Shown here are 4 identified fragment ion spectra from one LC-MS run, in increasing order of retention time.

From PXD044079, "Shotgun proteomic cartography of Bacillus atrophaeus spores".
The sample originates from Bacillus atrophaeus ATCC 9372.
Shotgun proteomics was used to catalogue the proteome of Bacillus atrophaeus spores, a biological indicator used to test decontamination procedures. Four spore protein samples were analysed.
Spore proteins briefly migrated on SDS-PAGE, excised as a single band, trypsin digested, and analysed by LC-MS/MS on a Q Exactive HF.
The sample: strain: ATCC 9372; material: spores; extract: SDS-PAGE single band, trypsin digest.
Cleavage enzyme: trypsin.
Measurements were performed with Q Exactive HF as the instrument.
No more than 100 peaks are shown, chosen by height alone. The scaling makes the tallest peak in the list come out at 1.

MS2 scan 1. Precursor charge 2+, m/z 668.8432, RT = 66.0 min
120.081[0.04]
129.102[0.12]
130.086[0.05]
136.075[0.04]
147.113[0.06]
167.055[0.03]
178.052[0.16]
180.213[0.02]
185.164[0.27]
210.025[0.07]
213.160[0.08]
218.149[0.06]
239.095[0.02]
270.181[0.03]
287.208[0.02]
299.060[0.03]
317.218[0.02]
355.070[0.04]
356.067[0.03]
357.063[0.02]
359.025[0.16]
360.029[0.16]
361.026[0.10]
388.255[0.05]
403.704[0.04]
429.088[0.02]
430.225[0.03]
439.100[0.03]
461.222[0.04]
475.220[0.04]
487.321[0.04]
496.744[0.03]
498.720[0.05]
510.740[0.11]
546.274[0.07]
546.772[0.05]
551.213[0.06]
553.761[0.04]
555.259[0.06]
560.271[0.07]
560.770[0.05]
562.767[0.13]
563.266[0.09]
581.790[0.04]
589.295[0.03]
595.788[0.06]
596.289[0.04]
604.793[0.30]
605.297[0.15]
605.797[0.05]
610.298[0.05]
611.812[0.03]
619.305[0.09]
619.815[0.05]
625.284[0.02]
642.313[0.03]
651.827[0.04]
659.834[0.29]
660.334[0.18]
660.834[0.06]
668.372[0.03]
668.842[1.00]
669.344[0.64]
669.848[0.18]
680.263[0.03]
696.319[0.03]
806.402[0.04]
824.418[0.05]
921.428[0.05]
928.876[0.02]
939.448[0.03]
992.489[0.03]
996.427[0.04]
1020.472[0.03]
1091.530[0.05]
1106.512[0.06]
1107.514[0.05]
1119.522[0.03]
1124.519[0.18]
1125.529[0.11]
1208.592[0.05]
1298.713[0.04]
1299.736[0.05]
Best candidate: VIGQDEAVVAVAK + a calcium ion in place of two protons (+37.947 Da) (site open)
How sure: good, 90%
Lower-ranked matches: none close
Measured neutral mass: 1335.672 Da
Interpreted peaks:
129.102 y1-18
130.086 y1-17
147.113 y1
185.164 a2
213.160 b2
218.149 y2
270.181 b3
317.218 y3
388.255 y4
403.704 y8-18^2
461.222 y9-18^2
487.321 y5
553.761 y11-18^2
562.767 y11^2
563.266 y11^2 iso1
610.298 y12-18^2
619.305 y12^2
659.834 parent-18^2
660.334 parent-18^2 iso1
660.834 parent-18^2 iso2
668.842 parent^2
669.344 parent^2 iso1
669.848 parent^2 iso2
680.263 b6
806.402 y8-18
824.418 y8
921.428 y9-18
939.448 y9
1020.472 b10
1106.512 y11-18
1107.514 y11-18 iso1
1119.522 b11
1124.519 y11
1125.529 y11 iso1

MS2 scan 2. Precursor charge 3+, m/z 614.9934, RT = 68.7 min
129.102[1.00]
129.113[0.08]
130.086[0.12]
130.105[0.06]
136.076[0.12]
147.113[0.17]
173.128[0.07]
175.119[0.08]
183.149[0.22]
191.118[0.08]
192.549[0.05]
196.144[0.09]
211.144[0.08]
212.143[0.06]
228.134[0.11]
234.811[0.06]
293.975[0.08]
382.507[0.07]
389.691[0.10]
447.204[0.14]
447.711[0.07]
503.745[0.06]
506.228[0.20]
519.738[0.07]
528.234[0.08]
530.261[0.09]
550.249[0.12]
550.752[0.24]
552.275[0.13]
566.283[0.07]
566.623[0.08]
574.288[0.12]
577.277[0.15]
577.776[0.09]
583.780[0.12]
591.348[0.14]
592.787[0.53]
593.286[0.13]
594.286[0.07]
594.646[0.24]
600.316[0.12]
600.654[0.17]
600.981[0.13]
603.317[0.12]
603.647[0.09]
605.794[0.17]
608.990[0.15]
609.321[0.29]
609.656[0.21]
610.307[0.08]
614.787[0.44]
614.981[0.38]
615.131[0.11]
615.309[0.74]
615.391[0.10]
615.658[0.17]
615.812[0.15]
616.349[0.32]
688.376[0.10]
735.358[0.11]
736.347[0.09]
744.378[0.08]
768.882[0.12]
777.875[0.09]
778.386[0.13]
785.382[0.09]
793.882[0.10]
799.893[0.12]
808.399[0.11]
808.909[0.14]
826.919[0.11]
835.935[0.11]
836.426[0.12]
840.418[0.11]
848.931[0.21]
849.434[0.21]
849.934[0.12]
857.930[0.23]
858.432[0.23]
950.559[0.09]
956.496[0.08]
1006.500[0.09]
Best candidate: KVQLVGDDLFVTNTKK and a calcium ion in place of two protons (+37.947 Da), position not fixed by the fragments
How sure: good, 90%
Lower-ranked matches: none close
Measured neutral mass: 1841.958 Da
Interpreted peaks:
129.102 y1-18
130.086 y1-17
130.105 y1-18 iso1
147.113 y1
211.144 b2-17
389.691 b7^2
447.204 b8^2
503.745 b9^2
577.277 b10^2
577.776 b10^2 iso1
591.348 y5
608.990 parent-18^3
609.321 parent-17^3
609.656 parent-17^3 iso1
735.358 y13-18^2
744.378 y13^2
778.386 b7
799.893 y14-17^2
808.399 y14^2
840.418 b15-17^2
848.931 b15^2
849.434 b15^2 iso1
849.934 b15^2 iso2
857.930 y15^2
858.432 y15^2 iso1
950.559 y8
1006.500 b9

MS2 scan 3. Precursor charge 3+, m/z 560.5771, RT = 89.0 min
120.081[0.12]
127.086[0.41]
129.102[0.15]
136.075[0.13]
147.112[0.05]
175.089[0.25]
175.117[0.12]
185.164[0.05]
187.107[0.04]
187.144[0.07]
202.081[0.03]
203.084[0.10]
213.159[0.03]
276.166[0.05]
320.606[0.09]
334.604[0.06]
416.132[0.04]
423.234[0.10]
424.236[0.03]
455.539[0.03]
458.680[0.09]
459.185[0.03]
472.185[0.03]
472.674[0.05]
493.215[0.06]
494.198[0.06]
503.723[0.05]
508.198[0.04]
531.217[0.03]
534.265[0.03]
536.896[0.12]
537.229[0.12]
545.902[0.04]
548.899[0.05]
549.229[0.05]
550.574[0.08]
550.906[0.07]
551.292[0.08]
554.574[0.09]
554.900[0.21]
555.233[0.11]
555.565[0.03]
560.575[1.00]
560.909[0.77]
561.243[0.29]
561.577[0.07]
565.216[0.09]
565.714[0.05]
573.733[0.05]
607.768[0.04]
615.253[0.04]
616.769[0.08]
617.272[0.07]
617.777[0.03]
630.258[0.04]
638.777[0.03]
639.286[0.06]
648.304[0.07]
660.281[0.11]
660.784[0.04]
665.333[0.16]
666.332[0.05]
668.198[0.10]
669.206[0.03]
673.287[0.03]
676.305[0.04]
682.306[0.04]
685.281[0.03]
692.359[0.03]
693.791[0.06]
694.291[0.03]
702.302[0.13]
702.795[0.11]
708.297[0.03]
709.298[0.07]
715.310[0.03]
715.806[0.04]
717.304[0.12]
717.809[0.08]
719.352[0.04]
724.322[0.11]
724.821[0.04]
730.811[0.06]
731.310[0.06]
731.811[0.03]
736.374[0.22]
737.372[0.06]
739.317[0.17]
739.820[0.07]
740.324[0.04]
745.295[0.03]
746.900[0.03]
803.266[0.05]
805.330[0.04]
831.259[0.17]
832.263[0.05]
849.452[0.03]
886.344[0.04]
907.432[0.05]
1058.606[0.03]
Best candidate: AMNSPEYIANQFTR, carrying a calcium ion in place of two protons (+37.947 Da) at an undetermined site
How sure: good, 90%
Lower-ranked matches: none close
Measured neutral mass: 1678.709 Da
Interpreted peaks:
120.081 immonium F
136.075 immonium Y
175.089 a2
175.117 y1
203.084 b2
276.166 y2
423.234 y3
424.236 y3 iso1
493.215 y12^3
534.265 y4-17
536.896 y13^3
537.229 y13^3 iso1
551.292 y4
554.574 parent-18^3
554.900 parent-17^3
555.233 parent-17^3 iso1
555.565 parent-17^3 iso2
560.575 parent^3
560.909 parent^3 iso1
561.243 parent^3 iso2
561.577 parent^3 iso3
630.258 y10-17^2
638.777 y10^2
648.304 y5-17
665.333 y5
666.332 y5 iso1
668.198 b6
669.206 b6 iso1
673.287 y11-18^2
682.306 y11^2
719.352 y6-17
730.811 y12-17^2
731.310 y12-17^2 iso1
731.811 y12-17^2 iso2
736.374 y6
737.372 y6 iso1
739.317 y12^2
739.820 y12^2 iso1
740.324 y12^2 iso2
803.266 a7
831.259 b7
832.263 b7 iso1
849.452 y7

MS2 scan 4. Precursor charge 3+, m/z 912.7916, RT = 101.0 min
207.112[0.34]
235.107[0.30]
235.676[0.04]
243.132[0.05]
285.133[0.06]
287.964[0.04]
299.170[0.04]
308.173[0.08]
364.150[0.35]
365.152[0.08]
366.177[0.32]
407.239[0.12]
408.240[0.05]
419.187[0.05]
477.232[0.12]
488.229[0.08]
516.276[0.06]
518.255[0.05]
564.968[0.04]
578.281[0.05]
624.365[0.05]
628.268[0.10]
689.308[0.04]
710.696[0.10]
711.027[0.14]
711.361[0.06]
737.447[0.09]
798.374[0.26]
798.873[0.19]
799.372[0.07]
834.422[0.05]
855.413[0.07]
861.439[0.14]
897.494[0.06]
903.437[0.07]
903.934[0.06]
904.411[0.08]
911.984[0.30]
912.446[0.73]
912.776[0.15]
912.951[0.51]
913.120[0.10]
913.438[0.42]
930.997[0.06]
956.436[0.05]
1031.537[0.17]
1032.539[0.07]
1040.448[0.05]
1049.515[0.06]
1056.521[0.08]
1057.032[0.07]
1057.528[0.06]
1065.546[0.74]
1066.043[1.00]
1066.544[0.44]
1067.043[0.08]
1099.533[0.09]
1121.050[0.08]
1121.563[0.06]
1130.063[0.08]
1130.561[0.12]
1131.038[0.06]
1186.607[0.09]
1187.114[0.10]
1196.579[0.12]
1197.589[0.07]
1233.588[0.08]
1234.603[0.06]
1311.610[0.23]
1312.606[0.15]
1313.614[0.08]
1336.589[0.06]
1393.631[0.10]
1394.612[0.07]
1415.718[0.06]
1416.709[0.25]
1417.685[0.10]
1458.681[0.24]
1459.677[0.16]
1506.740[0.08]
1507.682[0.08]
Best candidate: SFELEPGDKLLLC[Carbamidomethyl]SDGLTNKVEDR picked at isotope +1
How sure: firm, 99%
Lower-ranked matches: none close
Molecular formula: C117H191N31O42S; Share of listed intensity explained: 41%; Measured neutral mass: 2735.353 Da (M+1 peak)
Interpreted peaks:
207.112 a2
235.107 b2
243.132 int EL
364.150 b3
365.152 b3 iso1
419.187 y3
477.232 b4
516.276 y9^2
518.255 y4
624.365 int PGDKLL
834.422 y22^3
861.439 y7
930.997 y16^2
1031.537 y9
1032.539 y9 iso1
1065.546 y19^2
1066.043 y19^2 iso1
1066.544 y19^2 iso2
1067.043 y19^2 iso3
1099.533 b10-17
1121.050 y20-18^2
1130.063 y20^2
1130.561 y20^2 iso1
1186.607 y21^2
1187.114 y21^2 iso1
1393.631 y12